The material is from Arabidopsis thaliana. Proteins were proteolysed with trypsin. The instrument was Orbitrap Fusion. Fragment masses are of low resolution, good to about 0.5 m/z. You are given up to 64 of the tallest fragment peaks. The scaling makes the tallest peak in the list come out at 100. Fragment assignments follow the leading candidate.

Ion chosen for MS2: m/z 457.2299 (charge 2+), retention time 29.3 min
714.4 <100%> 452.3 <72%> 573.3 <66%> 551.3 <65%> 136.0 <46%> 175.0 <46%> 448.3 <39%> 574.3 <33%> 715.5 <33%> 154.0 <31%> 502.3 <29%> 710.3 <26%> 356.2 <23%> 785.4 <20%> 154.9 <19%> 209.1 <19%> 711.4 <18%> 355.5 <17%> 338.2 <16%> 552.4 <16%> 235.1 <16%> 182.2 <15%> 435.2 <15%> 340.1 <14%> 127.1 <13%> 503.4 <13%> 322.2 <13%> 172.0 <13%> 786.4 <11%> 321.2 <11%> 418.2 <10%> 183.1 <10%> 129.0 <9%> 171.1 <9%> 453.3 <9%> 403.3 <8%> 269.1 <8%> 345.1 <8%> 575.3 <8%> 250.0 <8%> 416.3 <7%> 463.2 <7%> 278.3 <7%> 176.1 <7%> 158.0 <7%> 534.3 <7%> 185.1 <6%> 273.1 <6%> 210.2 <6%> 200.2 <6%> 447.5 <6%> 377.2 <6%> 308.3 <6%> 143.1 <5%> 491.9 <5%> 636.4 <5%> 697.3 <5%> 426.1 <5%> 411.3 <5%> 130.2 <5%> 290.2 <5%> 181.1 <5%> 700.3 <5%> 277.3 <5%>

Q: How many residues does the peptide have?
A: It contains 7 residues.

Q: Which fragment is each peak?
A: 175.0 (y1 +R), 338.2 (y2 +Y), 452.3 (y3 +N), 551.3 (y4 +V), 714.4 (y5 +Y), 785.4 (y6 +A), 200.2 (b2 +QA), 158.0 (y1-17), 321.2 (y2-17), 435.2 (y3-17), 534.3 (y4-17), 697.3 (y5-17), 182.2 (b2-18), 345.1 (b3-18), 172.0 (a2), 448.3 (precursor-18^2+), 136.0 (immonium Y), 453.3 (y3 iso1), 552.4 (y4 iso1), 715.5 (y5 iso1), 786.4 (y6 iso1)

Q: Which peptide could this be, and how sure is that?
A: {"QAYVNYR": "confident"}